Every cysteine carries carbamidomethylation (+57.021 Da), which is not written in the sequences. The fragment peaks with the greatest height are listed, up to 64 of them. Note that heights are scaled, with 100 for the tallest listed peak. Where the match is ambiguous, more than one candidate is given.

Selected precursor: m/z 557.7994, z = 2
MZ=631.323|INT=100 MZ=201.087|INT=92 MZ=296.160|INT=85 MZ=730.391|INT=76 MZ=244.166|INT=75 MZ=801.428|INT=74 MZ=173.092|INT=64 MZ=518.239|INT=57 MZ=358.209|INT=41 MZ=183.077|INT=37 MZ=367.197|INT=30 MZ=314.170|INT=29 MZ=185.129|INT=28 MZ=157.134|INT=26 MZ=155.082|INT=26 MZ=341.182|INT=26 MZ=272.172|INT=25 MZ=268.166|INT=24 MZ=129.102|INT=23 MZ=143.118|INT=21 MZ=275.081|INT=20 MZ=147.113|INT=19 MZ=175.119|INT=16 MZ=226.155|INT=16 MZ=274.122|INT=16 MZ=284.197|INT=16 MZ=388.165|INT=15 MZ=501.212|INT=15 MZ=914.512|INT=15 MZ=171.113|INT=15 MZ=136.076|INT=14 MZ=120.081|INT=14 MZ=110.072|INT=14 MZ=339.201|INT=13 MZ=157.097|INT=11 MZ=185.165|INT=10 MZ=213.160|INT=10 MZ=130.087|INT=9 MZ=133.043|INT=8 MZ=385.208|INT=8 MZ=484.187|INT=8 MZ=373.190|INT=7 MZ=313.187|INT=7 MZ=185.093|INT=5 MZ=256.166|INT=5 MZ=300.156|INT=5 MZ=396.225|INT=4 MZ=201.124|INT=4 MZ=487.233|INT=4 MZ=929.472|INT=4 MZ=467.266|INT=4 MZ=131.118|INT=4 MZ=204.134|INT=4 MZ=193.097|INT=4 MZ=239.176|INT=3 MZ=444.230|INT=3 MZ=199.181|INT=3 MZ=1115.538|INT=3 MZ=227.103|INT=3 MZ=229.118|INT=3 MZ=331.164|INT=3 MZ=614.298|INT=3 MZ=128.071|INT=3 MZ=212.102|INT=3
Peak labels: 147.113 y1+ +K, 244.166 y2+ +P, 358.209 y3+ +N, 518.239 y4+ +C, 631.323 y5+ +L, 730.391 y6+ +V, 801.428 y7+ +A, 914.512 y8+ +L, 201.087 b2+ +EA, 314.170 b3+ +L, 385.208 b4+ +A, 129.102 y1-H2O+, 130.087 y1-NH3+, 226.155 y2-H2O+, 341.182 y3-NH3+, 501.212 y4-NH3+, 614.298 y5-NH3+, 183.077 b2-H2O+, 296.160 b3-H2O+, 367.197 b4-H2O+, 173.092 a2+, 143.118 int(AV-CO), 157.134 int(AL-CO), 171.113 int(AV), 185.129 int(AL), 185.165 int(VL-CO), 212.102 int(NP), 213.160 int(VL), 256.166 int(ALA), 274.122 int(LC), 275.081 int(CN), 284.197 int(LAV), 373.190 int(VLC), 388.165 int(LCN), 444.230 int(AVLC), 487.233 int(VLCN), 133.043 Imm-C(cam)
Best candidate: EALAVLCNPK
How sure: 99%
Chemical formula: C48H83N13O15S; Mass error: -0.9 ppm; Backbone bonds with an ion: 8 of 9; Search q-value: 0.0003; Precursor neutral mass: 1113.584 Da; Order taken from the database: E1-A2

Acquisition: Species listed for the study: Spodoptera frugiperda and Trichoplusia ni. Recorded for this sample: strain: Sf21; material: cells; extract: tryptic peptides, high pH reversed-phase prefractionated; method: MaxQuant Andromeda peak list, HCD FTMS. The proteins underwent trypsin digestion. Where isotope peaks gave a fragment's charge, it was converted to its singly charged m/z.